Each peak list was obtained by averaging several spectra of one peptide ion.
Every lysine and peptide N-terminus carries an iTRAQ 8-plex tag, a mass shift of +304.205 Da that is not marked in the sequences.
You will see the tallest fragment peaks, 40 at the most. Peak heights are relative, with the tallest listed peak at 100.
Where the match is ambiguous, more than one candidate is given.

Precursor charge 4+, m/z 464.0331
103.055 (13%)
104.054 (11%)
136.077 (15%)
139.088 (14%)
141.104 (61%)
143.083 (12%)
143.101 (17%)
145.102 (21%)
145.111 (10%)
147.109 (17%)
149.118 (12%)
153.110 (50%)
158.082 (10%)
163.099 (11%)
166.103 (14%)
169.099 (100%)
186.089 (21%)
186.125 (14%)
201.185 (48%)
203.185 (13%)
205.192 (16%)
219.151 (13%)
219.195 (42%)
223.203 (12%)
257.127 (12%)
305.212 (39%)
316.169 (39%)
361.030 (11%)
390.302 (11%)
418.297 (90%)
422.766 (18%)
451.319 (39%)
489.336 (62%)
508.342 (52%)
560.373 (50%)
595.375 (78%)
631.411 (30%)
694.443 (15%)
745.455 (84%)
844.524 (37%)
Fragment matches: 451.319 [y1], 508.342 [y2], 595.375 [y3], 694.443 [y4], 418.297 [b1], 489.336 [b2], 560.373 [b3], 631.411 [b4], 745.455 [b5], 844.524 [b6], 390.302 [a1], 141.104 [int(PA-CO)], 143.083 [int(AA)], 169.099 [int(PA)], 186.089 [int(AN)], 257.127 [int(AAN)], 316.169 [int(PAF)], 305.212 [cleaved tag]
Peptide call: IAAANVPAFVSGK
Confidence: 0.99
PTMs: only the fixed ones
Formula: C71[13C]14H141N21[15N]2O22
Monoisotopic mass: 1852.1032 Da
Matched intensity: 67%
Backbone bonds with an ion: 10 of 12
Protein: DNA-binding protein HU-alpha (hupA, P0ACF0)
Protein's organism: Escherichia coli
Residues the ladder does not order: P7-F9

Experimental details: The sample originates from Escherichia coli. Frag. method: HCD.